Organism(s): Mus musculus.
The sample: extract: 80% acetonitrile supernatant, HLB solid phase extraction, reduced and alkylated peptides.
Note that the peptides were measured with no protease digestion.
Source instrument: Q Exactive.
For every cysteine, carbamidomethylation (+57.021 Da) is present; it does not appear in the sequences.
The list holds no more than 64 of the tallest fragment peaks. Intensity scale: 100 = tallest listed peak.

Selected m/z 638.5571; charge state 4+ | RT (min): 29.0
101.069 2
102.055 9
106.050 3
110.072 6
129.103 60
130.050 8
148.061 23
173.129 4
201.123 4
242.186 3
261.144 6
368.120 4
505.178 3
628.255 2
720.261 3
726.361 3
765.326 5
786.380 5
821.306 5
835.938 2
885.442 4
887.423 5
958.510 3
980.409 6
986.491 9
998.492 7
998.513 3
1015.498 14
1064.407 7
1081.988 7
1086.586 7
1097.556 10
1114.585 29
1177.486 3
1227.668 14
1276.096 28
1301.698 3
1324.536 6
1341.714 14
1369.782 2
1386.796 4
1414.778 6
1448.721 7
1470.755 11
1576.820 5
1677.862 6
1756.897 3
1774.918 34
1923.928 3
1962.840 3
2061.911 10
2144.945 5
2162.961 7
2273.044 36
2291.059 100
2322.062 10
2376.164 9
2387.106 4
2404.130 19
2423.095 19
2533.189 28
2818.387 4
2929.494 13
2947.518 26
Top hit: KTVETRDGQVINETSQHHDDLE, probability 0.99
Chemical formula: C104H167N33O42
Calculated mass: 2550.1946 Da
Explained intensity: 57%
Bond coverage: 11 of 21
Source protein: Vimentin (Vim, P20152)
Location: 445-466
Taxon: Mus musculus
Neutral mass: 2550.199 Da
Fragment assignments:
101.069 2 n/a
102.055 9 imm E
106.050 3 n/a
110.072 6 imm H
129.103 60 n/a
130.050 8 y1-H2O
148.061 23 y1
173.129 4 int TV-CO
201.123 4 int TV
242.186 3 n/a
261.144 6 y2
368.120 4 int HDD
505.178 3 int HHDD
628.255 2 y5
720.261 3 n/a
726.361 3 n/a
765.326 5 y6
786.380 5 n/a
821.306 5 n/a
835.938 2 n/a
885.442 4 b16-NH3++
887.423 5 n/a
958.510 3 n/a
980.409 6 y8
986.491 9 n/a
998.492 7 b9-NH3
998.513 3 n/a
1015.498 14 n/a
1064.407 7 n/a
1081.988 7 n/a
1086.586 7 a10
1097.556 10 b10-NH3
1114.585 29 b10
1177.486 3 n/a
1227.668 14 b11
1276.096 28 precursor++
1301.698 3 n/a
1324.536 6 y11
1341.714 14 b12
1369.782 2 n/a
1386.796 4 n/a
1414.778 6 n/a
1448.721 7 n/a
1470.755 11 b13
1576.820 5 n/a
1677.862 6 n/a
1756.897 3 n/a
1774.918 34 n/a
1923.928 3 b17
1962.840 3 n/a
2061.911 10 n/a
2144.945 5 n/a
2162.961 7 n/a
2273.044 36 b20-H2O
2291.059 100 b20
2322.062 10 y20
2376.164 9 a21
2387.106 4 b21-NH3
2404.130 19 b21
2423.095 19 y21
2533.189 28 n/a
2818.387 4 n/a
2929.494 13 n/a
2947.518 26 n/a